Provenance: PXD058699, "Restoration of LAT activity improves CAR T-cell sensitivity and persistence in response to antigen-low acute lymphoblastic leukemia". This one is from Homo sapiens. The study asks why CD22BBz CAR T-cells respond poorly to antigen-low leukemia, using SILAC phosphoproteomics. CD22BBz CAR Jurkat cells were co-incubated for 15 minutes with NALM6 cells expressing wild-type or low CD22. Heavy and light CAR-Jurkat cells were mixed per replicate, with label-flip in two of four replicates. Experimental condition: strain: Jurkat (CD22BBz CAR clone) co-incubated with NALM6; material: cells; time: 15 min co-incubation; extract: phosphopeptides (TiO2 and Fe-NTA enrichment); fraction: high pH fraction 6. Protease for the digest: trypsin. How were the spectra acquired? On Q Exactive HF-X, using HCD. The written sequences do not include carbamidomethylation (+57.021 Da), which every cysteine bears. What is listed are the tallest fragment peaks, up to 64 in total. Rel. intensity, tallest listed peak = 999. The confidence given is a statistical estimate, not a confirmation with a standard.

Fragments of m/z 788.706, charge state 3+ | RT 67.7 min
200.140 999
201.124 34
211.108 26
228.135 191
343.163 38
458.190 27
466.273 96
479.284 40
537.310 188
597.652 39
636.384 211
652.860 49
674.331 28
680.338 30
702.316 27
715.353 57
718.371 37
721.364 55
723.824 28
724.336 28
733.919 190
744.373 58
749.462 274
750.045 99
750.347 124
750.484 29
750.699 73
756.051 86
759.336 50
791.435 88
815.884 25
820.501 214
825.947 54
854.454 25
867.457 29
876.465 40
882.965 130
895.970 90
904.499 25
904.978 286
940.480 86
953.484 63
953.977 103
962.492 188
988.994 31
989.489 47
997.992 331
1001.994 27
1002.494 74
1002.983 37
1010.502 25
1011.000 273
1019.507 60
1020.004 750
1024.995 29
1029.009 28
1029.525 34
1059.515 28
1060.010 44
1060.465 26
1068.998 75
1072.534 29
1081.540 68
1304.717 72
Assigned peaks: a(2) at 200.140 | b(2)-NH3 at 211.108 | b(2) at 228.135 | b(3) at 343.163 | b(4) at 458.190 | y(4) at 466.273 | y(9)++ at 479.284 | y(5) at 537.310 | y(6) at 636.384 | y(12)++ at 652.860 | b(13)-H3PO4++ at 723.824 | y(13)++ at 733.919 | y(7) at 749.462 | y(20)+++ at 750.699 | precursor-H3PO4+++ at 756.051 | b(14)-H3PO4++ at 759.336 | y(14)++ at 791.435 | b(15)-H3PO4++ at 815.884 | y(8) at 820.501 | y(15)-H3PO4++ at 825.947 | y(16)-H3PO4++ at 876.465 | y(17)-H3PO4++ at 904.978 | y(17)++ at 953.977 | y(18)-H3PO4++ at 962.492 | y(19)-H3PO4++ at 1020.004 | y(19)++ at 1068.998 | y(12) at 1304.717
Top hit: NIDDGTS[+79.9663]DR[+6.0201]PYSHALVAGIDR[+6.0201] (strong)
Elemental formula: C83[13C]12H151N30O38P
Theoretical neutral mass: 2363.0946 Da
Share of listed intensity explained: 66%
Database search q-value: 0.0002
Protein match: Large ribosomal subunit protein eL27 (RPL27, P61353)
Position in protein: 28-48